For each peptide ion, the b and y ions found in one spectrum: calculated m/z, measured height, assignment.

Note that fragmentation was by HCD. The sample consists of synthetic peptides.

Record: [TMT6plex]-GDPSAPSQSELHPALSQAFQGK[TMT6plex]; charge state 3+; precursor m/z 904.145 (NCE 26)
402.219 67 b2
638.367 33 y10(2+)
718.354 100 b12(2+)
1275.726 33 y10

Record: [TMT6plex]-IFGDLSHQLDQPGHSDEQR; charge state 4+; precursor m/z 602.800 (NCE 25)
303.178 33 y2
386.173 33 y6(2+)
463.210 44 y8(2+)
500.277 33 b7(2+)
516.238 56 y13(3+)
527.239 33 y9(2+)
545.249 11 y14(3+)
547.247 11 y4
564.306 56 b8(2+)
582.943 78 y15(3+)
592.307 44 b14(3+)
620.848 22 b9(2+)
634.279 67 y5
641.295 44 y11(2+)
659.660 22 b16(3+)
662.371 67 b4
678.361 100 b10(2+)
702.674 44 b17(3+)
705.324 44 y12(2+)
742.391 56 b11(2+)
771.338 22 y6
773.853 22 y13(2+)
775.455 22 b5
819.428 33 b13(2+)
862.487 33 b6
925.412 11 y8

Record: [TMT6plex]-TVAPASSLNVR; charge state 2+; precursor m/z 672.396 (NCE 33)
175.119 49 y1
274.187 8 y2
331.218 68 b1
388.230 4 y3
430.286 67 b2
501.314 100 y4
588.346 2 y5
669.413 16 b5
675.378 6 y6
746.416 5 y7
756.445 12 b6
843.468 96 y8
914.505 45 y9
956.561 9 b8
1013.574 33 y10
1070.604 14 b9
1169.673 9 b10

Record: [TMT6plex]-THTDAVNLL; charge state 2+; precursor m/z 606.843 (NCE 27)
245.186 5 y2
342.679 6 b4(2+)
359.229 3 y3
378.198 21 b5(2+)
427.732 21 b6(2+)
468.277 2 b2
484.754 100 b7(2+)
541.296 31 b8(2+)
569.324 1 b3
684.351 3 b4
755.389 6 b5
854.457 11 b6
968.500 6 b7

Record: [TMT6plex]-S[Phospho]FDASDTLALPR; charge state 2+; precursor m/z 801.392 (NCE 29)
175.119 19 y1
272.172 39 y2
385.256 15 y3
397.169 37 b1
456.293 10 y4
569.377 8 y5
659.264 41 b3
670.425 100 y6
730.301 7 b4
785.452 24 y7
872.484 16 y8
932.360 24 b6
943.521 61 y9
1058.548 15 y10
1205.616 30 y11
1217.529 10 b9

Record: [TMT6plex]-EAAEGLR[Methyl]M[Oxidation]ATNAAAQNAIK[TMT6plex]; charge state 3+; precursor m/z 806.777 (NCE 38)
359.213 26 b1
376.276 100 y1
401.753 2 y5(2+)
430.250 12 b2
472.790 3 y7(2+)
485.780 11 b7(2+)
489.360 40 y2
501.287 14 b3
560.397 32 y3
630.330 25 b4
674.440 36 y4
687.351 16 b5
702.361 6 b11(2+)
737.880 9 b12(2+)
773.398 14 b13(2+)
800.435 30 b6
802.498 25 y5
808.917 12 b14(2+)
872.946 8 b15(2+)
873.536 24 y6
929.968 10 b16(2+)
944.573 18 y7
965.486 6 b17(2+)
1015.610 8 y8
1022.028 4 b18(2+)
1129.653 11 y9
1230.700 3 y10
1301.737 4 y11

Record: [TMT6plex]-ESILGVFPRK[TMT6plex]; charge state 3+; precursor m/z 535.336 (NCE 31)
315.218 25 y3(2+)
359.213 38 b1
376.276 38 y1
446.245 12 b2
523.340 12 y7(2+)
559.329 25 b3
623.398 75 y9(2+)
672.413 25 b4
729.434 100 b5
828.503 100 b6
975.571 25 b7

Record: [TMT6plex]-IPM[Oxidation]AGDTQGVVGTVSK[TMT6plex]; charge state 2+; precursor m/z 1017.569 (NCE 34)
343.254 100 b1
376.276 15 y1
440.307 2 b2
463.308 23 y2
562.376 10 y3
587.342 2 b3
658.380 1 b4
663.424 6 y4
720.445 30 y5
819.514 21 y6
830.428 5 b6
846.445 12 y15(2+)
918.582 4 y7
931.476 1 b7
975.604 15 y8
1103.662 5 y9
1204.710 10 y10
1215.624 2 b10
1314.693 1 b11
1319.737 2 y11
1376.758 3 y12
1447.795 2 y13
1691.884 3 y15

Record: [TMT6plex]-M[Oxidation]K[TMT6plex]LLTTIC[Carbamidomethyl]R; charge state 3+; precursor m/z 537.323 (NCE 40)
175.119 100 y1
335.150 15 y2
367.735 8 b2(2+)
377.206 3 b1
424.277 8 b3(2+)
448.234 11 y3
480.819 6 b4(2+)
531.343 15 b5(2+)
549.281 31 y4
581.867 13 b6(2+)
617.381 76 y8(2+)
638.409 3 b7(2+)
650.329 47 y5
763.413 35 y6
876.497 34 y7

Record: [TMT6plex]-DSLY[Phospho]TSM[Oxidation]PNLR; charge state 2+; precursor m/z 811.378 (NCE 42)
175.119 76 y1
288.203 22 y2
345.197 100 b1
402.246 4 y3
432.229 50 b2
499.299 63 y4
545.313 54 b3
788.343 25 b4
889.391 10 b5
976.423 11 b6

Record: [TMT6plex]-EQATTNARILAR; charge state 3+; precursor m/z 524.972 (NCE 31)
175.119 100 y1
607.852 50 y11(2+)
664.380 50 b10(2+)
699.899 100 b11(2+)

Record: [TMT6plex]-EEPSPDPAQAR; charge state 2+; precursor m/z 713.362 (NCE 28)
175.119 3 y1
359.213 4 b1
488.255 16 b2
542.305 100 y5
672.340 2 b4
754.384 1 y7
884.420 70 b6
938.469 8 y9
1067.512 1 y10

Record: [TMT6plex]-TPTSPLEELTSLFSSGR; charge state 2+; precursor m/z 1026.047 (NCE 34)
175.119 5 y1
232.140 3 y2
319.172 3 y3
331.218 100 b1
406.204 6 y4
529.318 9 b3
553.273 7 y5
616.350 21 b4
666.357 4 y6
718.375 3 y13(2+)
753.389 7 y7
826.487 4 b6
854.437 8 y8
860.941 8 y16(2+)
955.530 6 b7
967.521 11 y9
1084.572 7 b8
1096.563 11 y10
1197.656 3 b9
1225.606 5 y11
1298.704 2 b10
1338.690 2 y12
1385.736 1 b11
1435.743 20 y13
1522.775 5 y14
1623.822 2 y15
1720.875 27 y16